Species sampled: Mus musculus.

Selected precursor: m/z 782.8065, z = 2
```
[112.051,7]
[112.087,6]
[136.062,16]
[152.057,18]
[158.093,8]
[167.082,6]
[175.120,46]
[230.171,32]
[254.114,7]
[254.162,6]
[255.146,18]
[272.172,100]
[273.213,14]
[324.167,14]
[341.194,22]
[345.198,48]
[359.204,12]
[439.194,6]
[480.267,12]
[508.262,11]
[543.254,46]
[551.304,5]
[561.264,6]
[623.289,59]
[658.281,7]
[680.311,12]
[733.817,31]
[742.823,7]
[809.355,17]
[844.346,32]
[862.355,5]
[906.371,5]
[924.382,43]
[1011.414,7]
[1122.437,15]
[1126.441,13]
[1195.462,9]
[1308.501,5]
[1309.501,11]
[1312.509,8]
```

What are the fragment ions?
175.120  y1
272.172  y2
345.198  b1
508.262  b2
623.289  b3
680.311  b4
809.355  b5
924.382  b6
1011.414  b7
1126.441  b8
158.093  y1-NH3
254.162  y2-H2O
255.146  y2-NH3
341.194  y3-H3PO4
543.254  y5-H3PO4
658.281  y6-H3PO4
844.346  y8-H3PO4
1122.437  y10-H3PO4
906.371  b6-H2O
1195.462  b9-H3PO4
480.267  a2
733.817  precursor-H3PO4^2
112.087  imm R-NH3
230.171  whole tag

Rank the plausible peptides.
(tmt)-DYDGEDSDS(ph)PR
Match confidence: near certain, 99%

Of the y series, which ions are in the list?
y1 and y2.

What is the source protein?
Serine/threonine-protein kinase MRCK alpha (Cdc42bpa, Q3UU96), residues 1672 to 1682.